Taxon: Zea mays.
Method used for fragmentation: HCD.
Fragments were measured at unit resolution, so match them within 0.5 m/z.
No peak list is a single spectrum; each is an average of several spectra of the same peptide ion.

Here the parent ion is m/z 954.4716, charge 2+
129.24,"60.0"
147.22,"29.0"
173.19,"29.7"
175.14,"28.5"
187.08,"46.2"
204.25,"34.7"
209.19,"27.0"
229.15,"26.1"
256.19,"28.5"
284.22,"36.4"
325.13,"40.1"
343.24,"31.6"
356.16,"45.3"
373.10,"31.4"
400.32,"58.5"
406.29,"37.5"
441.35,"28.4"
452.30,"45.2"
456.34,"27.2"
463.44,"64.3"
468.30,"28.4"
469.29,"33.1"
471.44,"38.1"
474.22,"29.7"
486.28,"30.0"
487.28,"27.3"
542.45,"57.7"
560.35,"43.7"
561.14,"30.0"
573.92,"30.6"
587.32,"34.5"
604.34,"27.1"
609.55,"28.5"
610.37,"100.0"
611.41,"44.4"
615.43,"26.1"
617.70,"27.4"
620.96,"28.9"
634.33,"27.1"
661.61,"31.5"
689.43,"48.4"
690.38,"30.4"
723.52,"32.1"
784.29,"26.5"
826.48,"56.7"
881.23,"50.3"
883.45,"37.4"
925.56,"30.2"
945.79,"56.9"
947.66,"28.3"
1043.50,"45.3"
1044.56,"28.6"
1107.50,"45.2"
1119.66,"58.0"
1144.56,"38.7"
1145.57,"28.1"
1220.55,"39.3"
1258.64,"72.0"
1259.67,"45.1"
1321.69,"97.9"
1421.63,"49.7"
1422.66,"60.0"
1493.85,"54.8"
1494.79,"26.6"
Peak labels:
175.14 y1 +R
400.32 y4 +PAG
471.44 y5 +A
542.45 y6 +A
689.43 y7 +F
826.48 y8 +H
925.56 y9 +V
463.44 y9++
1119.66 y11 +GH
560.35 y11++
1321.69 y13 +SN[Deamidated]
661.61 y13++
187.08 b2 +DA
474.22 b5 +SSL
587.32 b6 +L
610.37 b12++
256.19 b3-H2O
343.24 b4-H2O
456.34 b5-H2O
945.79 p-H2O++
Peptide matches:
#1 DASSLLSN[Deamidated]GHVHFAAPAGR: 99%
Elemental formula: C82H126N26O27
Calculated monoisotopic mass: 1906.9286 Da
Share of listed intensity explained: 38%
Cleavages seen: 11 of 18
Residues whose order the peaks leave open: D1-A2, S3-L5, S7-N8, G9-H10, P16-G18